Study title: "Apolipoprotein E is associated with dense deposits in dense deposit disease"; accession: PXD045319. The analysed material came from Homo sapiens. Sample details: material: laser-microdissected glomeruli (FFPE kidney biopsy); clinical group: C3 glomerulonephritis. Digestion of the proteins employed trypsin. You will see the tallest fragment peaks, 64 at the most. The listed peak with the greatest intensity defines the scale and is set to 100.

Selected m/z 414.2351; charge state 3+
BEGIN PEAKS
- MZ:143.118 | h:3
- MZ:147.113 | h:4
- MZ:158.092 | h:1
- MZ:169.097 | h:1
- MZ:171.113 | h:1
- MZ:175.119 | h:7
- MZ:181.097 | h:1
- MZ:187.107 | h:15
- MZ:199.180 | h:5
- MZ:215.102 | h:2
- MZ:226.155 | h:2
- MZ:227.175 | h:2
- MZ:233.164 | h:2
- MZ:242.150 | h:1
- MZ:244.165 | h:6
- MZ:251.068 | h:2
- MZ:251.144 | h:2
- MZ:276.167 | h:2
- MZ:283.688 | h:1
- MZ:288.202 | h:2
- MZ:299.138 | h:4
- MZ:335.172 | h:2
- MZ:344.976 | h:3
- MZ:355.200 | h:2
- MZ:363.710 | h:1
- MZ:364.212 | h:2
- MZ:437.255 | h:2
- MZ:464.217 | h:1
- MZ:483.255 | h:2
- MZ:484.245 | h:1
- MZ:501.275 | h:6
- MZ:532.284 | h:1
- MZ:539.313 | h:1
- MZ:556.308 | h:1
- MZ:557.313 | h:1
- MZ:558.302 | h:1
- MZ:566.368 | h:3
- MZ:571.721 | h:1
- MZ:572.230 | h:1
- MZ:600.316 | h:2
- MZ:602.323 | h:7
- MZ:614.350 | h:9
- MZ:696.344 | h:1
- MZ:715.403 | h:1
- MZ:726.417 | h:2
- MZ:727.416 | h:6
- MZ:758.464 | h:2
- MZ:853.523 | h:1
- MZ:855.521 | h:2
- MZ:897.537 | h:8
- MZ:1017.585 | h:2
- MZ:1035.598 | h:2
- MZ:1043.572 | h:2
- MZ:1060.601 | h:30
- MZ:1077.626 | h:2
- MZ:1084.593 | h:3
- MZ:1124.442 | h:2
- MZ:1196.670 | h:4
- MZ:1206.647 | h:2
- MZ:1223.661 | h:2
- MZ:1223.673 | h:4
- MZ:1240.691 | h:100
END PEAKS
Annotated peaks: 175.119 = y1 +R | 276.167 = y2 +T | 758.464 = y6 | 1077.626 = y8 +YR | 539.313 = y8 2+ | 696.344 = b5 | 158.092 = y1-NH3 | 897.537 = y7-NH3 | 1060.601 = y8-NH3 | 299.138 = a2 | 1240.691 = precursor
Best candidate: YYRVNLRTR
Certainty: confident, 99%
Mods: none | Formula: C55H89N19O14 | Bond coverage: 5 of 8 | Residues whose order the peaks leave open: Y2-R3, V4-N5, L6-R7